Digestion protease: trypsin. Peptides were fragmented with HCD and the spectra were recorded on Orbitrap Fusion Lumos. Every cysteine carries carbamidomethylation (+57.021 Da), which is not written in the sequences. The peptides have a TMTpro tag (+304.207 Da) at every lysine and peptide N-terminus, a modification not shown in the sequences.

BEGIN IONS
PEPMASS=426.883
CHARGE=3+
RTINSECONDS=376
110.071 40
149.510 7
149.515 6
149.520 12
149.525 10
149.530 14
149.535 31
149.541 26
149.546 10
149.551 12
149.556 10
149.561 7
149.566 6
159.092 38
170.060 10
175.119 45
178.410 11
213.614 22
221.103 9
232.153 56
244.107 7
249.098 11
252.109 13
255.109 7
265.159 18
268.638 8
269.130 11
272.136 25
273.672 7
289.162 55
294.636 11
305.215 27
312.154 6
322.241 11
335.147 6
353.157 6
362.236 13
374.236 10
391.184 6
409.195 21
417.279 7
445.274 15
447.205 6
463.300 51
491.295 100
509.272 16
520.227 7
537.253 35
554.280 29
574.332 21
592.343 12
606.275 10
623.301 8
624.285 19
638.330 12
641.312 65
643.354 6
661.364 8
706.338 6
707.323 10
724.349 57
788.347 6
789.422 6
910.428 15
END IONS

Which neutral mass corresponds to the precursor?
Take the m/z, subtract 1.00728, multiply what remains by 3, and you get 1277.627 Da.

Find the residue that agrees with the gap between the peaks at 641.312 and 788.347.
The match is methionine (M) with oxidation: gap 147.035, residue mass 147.035.

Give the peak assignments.
110.071 [imm. H], 159.092 [imm. W], 175.119 [y1], 213.614 [y3++], 252.109 [int(HN)], 269.130 [y4-NH3++], 272.136 [y2-NH3], 289.162 [y2], 305.215 [tag ion], 312.154 [y5-H2O++], 335.147 [int(SQH-H2O)], 353.157 [int(SQH)], 409.195 [y3-NH3], 463.300 [a1], 491.295 [b1], 537.253 [y4-NH3], 554.280 [y4], 574.332 [b2-CH4SO], 623.301 [y5-H2O], 624.285 [y5-NH3], 638.330 [b2], 641.312 [y5], 661.364 [b3-CH4SO], 724.349 [y6-CH4SO], 788.347 [y6], 789.422 [b4-CH4SO]

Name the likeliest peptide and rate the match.
1. WM[Oxidation]SQHNR (very strong)

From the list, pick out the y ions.
y1, y2, y3, y4, y5 and y6.

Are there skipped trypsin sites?
No, none.